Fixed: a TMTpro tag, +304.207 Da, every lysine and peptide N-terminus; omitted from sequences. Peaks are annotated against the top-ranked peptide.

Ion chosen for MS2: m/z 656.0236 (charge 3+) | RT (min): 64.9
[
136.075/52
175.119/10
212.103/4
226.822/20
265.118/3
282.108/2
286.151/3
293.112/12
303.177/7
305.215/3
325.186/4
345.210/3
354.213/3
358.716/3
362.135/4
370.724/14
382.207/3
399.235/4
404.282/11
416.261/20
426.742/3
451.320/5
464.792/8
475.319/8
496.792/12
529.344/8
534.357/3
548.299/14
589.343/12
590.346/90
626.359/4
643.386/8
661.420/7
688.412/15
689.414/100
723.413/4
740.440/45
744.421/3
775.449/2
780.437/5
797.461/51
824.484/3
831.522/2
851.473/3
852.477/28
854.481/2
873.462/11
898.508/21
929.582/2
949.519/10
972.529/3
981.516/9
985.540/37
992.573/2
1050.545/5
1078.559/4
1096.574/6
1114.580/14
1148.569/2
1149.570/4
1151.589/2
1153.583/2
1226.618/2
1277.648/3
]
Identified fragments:
175.119: y1
303.177: y2
416.261: y3
529.344: y4
643.386: y5
740.440: y6
370.724: y6(2+)
797.461: y7
399.235: y7(2+)
898.508: y8
985.540: y9
1114.580: y10
1277.648: y11
404.282: b1
475.319: b2
590.346: b3
689.414: b4
852.477: b5
981.516: b6
1226.618: b9
286.151: y2-NH3
626.359: y5-NH3
723.413: y6-NH3
780.437: y7-NH3
1096.574: y10-H2O
1050.545: b7-H2O
1151.589: b8-H2O
661.420: a4
824.484: a5
212.103: int(PN)
265.118: int(YE-CO)
293.112: int(YE)
325.186: int(PNI)
382.207: int(GPNI)
136.075: Imm-Y
305.215: intact tag
Top candidate: VADVYESTGPNIIQR 99%
Monoisotopic mass: 1965.0492 Da; Precursor mass error: -0.1 ppm; Backbone bonds with an ion: 14 of 14; Protein: Cation efflux system protein, AcrB/AcrD/AcrF family protein (Bd2226, Q6ML00); Protein positions: 762-776; Precursor neutral mass: 1965.049 Da; Order taken from the database: none
Probable second peptide in the scan: ENPVEVPPSLM[+15.9949]K/3 at m/z 655.37, with y1 451.320, b2 548.299, b4 744.421, b5 873.462, b6 972.529, y6 992.573

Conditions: The sample comes from Bdellovibrio bacteriovorus HD100. Experimental condition: strain: HD100 and K-12 MG1655; material: cell pellet; genotype: wild type; medium: Ca/HEPES buffer. Proteins were cut into peptides with trypsin. Acquisition was done on Orbitrap Fusion Lumos.